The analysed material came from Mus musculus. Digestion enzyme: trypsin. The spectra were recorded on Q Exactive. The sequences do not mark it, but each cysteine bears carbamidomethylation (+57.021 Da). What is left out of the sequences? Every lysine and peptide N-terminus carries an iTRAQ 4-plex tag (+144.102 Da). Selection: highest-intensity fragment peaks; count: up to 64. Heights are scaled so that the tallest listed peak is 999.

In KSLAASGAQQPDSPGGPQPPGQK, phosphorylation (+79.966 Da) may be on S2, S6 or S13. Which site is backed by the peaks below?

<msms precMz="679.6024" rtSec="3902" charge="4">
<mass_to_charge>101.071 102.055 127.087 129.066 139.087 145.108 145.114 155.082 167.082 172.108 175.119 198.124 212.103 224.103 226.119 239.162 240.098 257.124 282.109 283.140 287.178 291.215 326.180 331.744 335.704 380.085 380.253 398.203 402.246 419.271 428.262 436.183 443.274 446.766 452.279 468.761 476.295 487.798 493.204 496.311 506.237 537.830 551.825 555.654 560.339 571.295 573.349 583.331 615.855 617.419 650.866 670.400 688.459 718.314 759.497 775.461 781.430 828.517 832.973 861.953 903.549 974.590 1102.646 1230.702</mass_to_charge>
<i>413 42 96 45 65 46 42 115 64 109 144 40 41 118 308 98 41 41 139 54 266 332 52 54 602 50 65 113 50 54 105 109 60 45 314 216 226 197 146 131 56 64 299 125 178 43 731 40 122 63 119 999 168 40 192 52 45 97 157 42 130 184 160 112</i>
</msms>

S13, not S6, is consistent with b7²⁺ at 452.279, b8²⁺ at 487.798 and b9²⁺ at 551.825. ion(s): b7²⁺ at 452.279, b8²⁺ at 487.798 and b9²⁺ at 551.825 | fits: S13 | does not fit: S2. Localized to S13: KSLAASGAQQPDS(ph)PGGPQPPGQK.

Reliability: confident
Assigned peaks:
291.215 → y1
419.271 → y2
476.295 → y3
573.349 → y4
287.178 → y4²⁺
670.400 → y5
335.704 → y5²⁺
617.419 → b3
688.459 → b4
759.497 → b5
380.253 → b5²⁺
903.549 → b7
452.279 → b7²⁺
974.590 → b8
487.798 → b8²⁺
1102.646 → b9
551.825 → b9²⁺
1230.702 → b10
615.855 → b10²⁺
402.246 → y2-NH3
781.430 → y6-NH3
828.517 → b6-H2O
443.274 → b7-H2O²⁺
861.953 → b16-H3PO4²⁺
127.087 → int(PG-CO)
129.066 → int(GA)
155.082 → int(PG)
198.124 → int(QP-CO)
212.103 → int(PGG)
226.119 → int(QP)
257.124 → int(QQ)
283.140 → int(GPQ)
380.085 → int(PDS(ph))
101.071 → Imm-Q
145.108 → whole tag